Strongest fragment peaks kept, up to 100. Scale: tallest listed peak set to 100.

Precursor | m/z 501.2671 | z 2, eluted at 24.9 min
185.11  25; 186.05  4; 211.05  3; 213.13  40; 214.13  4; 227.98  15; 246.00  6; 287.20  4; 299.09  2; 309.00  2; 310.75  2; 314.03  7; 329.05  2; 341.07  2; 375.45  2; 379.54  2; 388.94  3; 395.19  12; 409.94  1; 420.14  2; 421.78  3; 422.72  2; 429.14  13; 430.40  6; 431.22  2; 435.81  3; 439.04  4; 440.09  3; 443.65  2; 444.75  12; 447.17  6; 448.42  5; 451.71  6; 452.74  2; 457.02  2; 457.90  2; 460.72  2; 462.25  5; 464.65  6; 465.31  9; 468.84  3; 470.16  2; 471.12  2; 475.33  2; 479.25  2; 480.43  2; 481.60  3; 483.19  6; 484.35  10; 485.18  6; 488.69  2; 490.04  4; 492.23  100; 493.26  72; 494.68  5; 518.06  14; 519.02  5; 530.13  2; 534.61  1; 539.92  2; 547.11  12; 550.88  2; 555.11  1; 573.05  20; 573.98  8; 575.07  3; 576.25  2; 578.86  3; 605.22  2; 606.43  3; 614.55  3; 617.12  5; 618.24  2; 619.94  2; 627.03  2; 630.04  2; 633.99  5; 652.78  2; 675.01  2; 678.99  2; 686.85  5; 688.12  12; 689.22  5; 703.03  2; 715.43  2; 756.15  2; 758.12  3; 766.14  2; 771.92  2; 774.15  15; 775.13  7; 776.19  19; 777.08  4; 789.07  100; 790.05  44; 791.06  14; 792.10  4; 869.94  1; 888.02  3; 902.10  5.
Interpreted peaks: 246.00 = y2; 573.05 = y5; 688.12 = y6; 789.07 = y7; 395.19 = y7²⁺; 213.13 = b2; 314.03 = b3; 429.14 = b4; 227.98 = y2-H2O; 185.11 = a2; 492.23 = precursor-H2O²⁺; 573.98 = y5+i; 689.22 = y6+i; 790.05 = y7+i
Ranked matches: {"VITDPTEAR": 0.95}
Calculated monoisotopic mass: 1000.5189 Da
Error: +0.7 ppm
Explained intensity: 50%
Cleavages seen: 4 of 8
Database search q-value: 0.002
Neutral mass: 1000.520 Da
Order not shown by the fragments: V1-I2, P5-E7, A8-R9

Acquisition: The digestion used trypsin. Peptide fragmentation: CID. Fragment masses are of low resolution, good to about 0.5 m/z.